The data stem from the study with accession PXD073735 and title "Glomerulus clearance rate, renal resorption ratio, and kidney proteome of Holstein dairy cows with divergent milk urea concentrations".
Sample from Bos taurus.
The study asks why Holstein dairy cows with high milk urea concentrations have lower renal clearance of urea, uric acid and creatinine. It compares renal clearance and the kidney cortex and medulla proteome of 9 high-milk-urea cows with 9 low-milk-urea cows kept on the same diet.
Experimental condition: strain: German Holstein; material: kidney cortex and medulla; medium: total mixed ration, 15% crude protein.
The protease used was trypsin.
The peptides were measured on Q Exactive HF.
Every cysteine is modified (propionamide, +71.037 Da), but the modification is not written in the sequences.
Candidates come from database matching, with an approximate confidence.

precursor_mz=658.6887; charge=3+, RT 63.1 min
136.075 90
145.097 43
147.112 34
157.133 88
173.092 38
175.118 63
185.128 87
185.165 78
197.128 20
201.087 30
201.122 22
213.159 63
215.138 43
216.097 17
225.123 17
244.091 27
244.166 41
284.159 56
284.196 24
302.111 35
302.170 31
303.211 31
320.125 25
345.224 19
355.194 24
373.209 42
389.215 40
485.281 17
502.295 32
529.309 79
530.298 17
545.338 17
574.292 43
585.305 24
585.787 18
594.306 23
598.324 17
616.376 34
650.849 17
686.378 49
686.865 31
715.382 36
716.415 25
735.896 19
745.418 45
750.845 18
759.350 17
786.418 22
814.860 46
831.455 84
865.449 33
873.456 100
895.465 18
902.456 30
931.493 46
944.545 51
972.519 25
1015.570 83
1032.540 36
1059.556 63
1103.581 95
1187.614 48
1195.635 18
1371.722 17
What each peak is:
873.456,y7
157.133,a2
185.128,b2
529.309,y4
175.118,y1
1059.556,y9
686.378,y12^2
1187.614,y10
715.382,y5
303.211,y2
972.519,y8
355.194,int. PEK
585.305,b5-H2O
284.196,int. VAI
594.306,y10^2
786.418,y6
735.896,y13^2
895.465,y15^2
585.787,y10-NH3^2
650.849,y11^2
1371.722,y12
Top candidate: LAEW(+3.99)VAIQSVSAWPEKR, 85%
Chemical formula: C90H140N24O26
Precursor mass error: +3.6 ppm
Explained intensity: 35%
Backbone bonds with an ion: 13 of 16
Protein's organism: Bos taurus
Neutral mass: 1973.044 Da
Residues whose order the peaks leave open: L1-A2, E3-W4, P14-E15